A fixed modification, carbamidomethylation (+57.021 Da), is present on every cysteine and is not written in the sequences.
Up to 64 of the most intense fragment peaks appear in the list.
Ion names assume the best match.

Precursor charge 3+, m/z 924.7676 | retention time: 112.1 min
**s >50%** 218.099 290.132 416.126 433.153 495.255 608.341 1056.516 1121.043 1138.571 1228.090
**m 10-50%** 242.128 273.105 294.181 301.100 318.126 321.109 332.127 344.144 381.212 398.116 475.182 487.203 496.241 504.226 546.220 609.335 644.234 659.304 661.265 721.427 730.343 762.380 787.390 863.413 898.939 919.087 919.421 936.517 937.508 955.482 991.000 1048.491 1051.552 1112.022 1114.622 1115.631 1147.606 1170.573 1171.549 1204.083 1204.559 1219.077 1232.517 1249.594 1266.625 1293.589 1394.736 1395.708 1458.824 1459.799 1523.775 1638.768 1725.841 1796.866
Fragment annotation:
290.132 → a(2)
294.181 → y(2)
318.126 → b(2)
332.127 → int. EMA
344.144 → int. DVE
381.212 → y(3)
433.153 → b(3)
475.182 → int. MDVE
495.255 → y(4)
608.341 → y(5)
661.265 → b(5)
721.427 → y(6)
762.380 → y(13)²⁺
863.413 → y(15)²⁺
898.939 → y(16)²⁺
919.087 → precursor-NH3³⁺
919.421 → precursor-NH3³⁺+i
936.517 → y(8)
955.482 → y(17)²⁺
991.000 → y(18)²⁺
1051.552 → y(9)
1056.516 → y(19)²⁺
1112.022 → y(20)-H2O²⁺
1121.043 → y(20)²⁺
1138.571 → y(10)
1170.573 → y(21)²⁺
1219.077 → y(22)-H2O²⁺
1228.090 → y(22)²⁺
1249.594 → y(11)-NH3
1266.625 → y(11)
1293.589 → y(23)²⁺
1394.736 → y(12)
1523.775 → y(13)
1638.768 → y(14)
1725.841 → y(15)
1796.866 → y(16)
Plausible peptides:
1) WMDVEMALASDEKQSDNTIINSFK - 0.99
Formula: C119H186N30O42S2
Monoisotopic mass: 2771.2782 Da
Precursor mass error: +1.0 ppm
Explained intensity: 65%
Bond coverage: 21 of 23
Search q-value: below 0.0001
Precursor neutral mass: 2771.281 Da
Stretches of unproven order: N17-T18, F23-K24

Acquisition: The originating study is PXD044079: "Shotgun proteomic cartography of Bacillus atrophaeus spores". The sample derives from Bacillus atrophaeus ATCC 9372. Shotgun proteomics was used to catalogue the proteome of Bacillus atrophaeus spores, a biological indicator used to test decontamination procedures. Four spore protein samples were analysed. Sample details: strain: ATCC 9372; material: spores; extract: SDS-PAGE single band, trypsin digest. Digested with trypsin. Instrument for these spectra: Q Exactive HF.